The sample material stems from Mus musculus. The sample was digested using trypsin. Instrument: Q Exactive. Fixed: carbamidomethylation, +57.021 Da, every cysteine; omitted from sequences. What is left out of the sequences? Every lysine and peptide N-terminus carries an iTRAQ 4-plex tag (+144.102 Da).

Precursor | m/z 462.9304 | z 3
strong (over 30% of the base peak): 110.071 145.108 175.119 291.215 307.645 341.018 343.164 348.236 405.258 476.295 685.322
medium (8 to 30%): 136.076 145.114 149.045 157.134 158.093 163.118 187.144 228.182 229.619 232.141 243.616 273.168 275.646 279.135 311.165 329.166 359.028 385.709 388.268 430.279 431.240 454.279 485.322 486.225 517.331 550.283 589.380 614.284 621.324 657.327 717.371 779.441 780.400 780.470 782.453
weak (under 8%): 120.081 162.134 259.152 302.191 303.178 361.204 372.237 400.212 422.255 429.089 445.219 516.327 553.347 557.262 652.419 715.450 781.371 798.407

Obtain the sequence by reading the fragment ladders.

The uncharged mass of the precursor at m/z 462.9304 (3+) is 1385.769 Da.

The y ions, taken from the C-terminus, build up from water plus a proton (19.018):
y1 291.215: +272.197 = K(+144.10)
y2 348.236: +57.021 = G
y3 405.258: +57.022 = G
y4 476.295: +71.037 = A
y5 589.380: +113.085 = L/I
Spacing between the final y ion and MH+: 797.40 = a gap, left open

Take a proton (1.007) as the start and read the b series from the N-terminus:
b 486.225: +485.218 = a gap, left open
b 557.262: +71.037 = A
b 614.284: +57.022 = G
b 685.322: +71.038 = A
b 798.407: +113.085 = L/I

So far the sequence reads <gap 485.218>AGALLAGGK, with masses in place of the unread parts. L is written for L/I.

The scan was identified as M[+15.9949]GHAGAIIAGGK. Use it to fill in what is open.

The gap of 485.218 is [+144.1021]-M[+15.9949]GH, calculated 485.218.
The peptide's calculated mass is 1385.769 Da.

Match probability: 0.99
Ions assigned:
110.07: imm(H)
145.11: tag ion
243.62: b_3²⁺
279.14: b_4²⁺
291.22: y_1
307.65: b_5²⁺
343.16: b_6²⁺
348.24: y_2
405.26: y_3
476.30: y_4
486.23: b_3
550.28: b_5-CH4SO
557.26: b_4
589.38: y_5
614.28: b_5
621.32: b_6-CH4SO
657.33: a_6
685.32: b_6
780.40: b_7-H2O
798.41: b_7